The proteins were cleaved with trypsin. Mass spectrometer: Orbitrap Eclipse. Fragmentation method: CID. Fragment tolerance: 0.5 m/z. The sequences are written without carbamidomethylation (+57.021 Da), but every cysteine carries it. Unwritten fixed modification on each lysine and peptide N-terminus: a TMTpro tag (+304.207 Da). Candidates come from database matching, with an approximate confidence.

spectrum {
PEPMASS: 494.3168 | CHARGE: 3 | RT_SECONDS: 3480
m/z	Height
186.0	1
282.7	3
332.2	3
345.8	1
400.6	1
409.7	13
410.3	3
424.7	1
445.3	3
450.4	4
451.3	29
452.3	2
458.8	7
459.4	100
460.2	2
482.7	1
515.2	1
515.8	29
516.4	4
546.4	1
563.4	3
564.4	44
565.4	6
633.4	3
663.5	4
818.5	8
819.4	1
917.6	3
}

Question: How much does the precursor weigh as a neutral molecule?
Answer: 1479.929 Da, where the mass equals 3 times (m/z − 1.00728).

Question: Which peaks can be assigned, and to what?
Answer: y1 (451.3) | y2 (564.4) | y2 2+ (282.7) | y3 (663.5) | y3 2+ (332.2) | b4 (633.4) | b6 (818.5) | b6 2+ (409.7) | b7 (917.6) | b7 2+ (459.4) | b8 2+ (515.8) | b7-H2O 2+ (450.4) | y1 isotope (452.3) | y2 isotope (565.4) | b6 isotope (819.4)

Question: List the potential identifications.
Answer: {"TVGAGQVIK": "secure"}

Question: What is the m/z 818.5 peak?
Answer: m/z 818.5: b6, the first 6 residues (TVGAGQ), charge 1+.

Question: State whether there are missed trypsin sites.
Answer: Zero missed sites.

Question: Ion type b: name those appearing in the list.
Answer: b4, b6, b7 and b8.